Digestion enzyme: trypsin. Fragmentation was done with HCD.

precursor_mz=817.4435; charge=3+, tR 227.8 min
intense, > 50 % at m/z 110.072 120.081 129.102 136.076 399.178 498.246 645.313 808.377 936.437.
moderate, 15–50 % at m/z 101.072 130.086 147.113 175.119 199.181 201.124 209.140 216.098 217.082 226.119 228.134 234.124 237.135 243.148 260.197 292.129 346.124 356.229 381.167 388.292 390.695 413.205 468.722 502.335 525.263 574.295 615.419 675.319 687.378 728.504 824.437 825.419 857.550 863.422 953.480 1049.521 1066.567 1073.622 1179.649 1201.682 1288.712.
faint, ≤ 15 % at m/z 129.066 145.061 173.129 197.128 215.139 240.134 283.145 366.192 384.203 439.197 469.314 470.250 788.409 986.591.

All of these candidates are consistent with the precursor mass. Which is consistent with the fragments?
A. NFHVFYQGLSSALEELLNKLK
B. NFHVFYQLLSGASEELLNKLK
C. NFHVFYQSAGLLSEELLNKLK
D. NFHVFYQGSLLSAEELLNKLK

Answer: B (NFHVFYQLLSGASEELLNKLK).

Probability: 99%
Peak labels: 147.113 y1, 260.197 y2, 388.292 y3, 502.335 y4, 615.419 y5, 728.504 y6, 857.550 y7, 986.591 y8, 1073.622 y9, 1201.682 y11, 1288.712 y12, 399.178 b3, 498.246 b4, 645.313 b5, 808.377 b6, 936.437 b7, 468.722 b7²⁺, 1049.521 b8, 525.263 b8²⁺, 129.102 y1-H2O, 130.086 y1-NH3, 381.167 b3-H2O, 234.124 a2, 470.250 a4, 129.066 GA internal, 145.061 SG internal, 173.129 LS-CO internal, 201.124 LS internal, 209.140 HV-CO internal, 216.098 SGA internal, 217.082 SE internal, 228.134 LN internal, 237.135 HV internal, 243.148 NK internal, 292.129 YQ internal, 346.124 SEE internal, 356.229 LNK internal, 384.203 FHV internal, 439.197 FYQ internal, 469.314 LLNK internal, 101.072 Q immonium, 110.072 H immonium, 120.081 F immonium, 136.076 Y immonium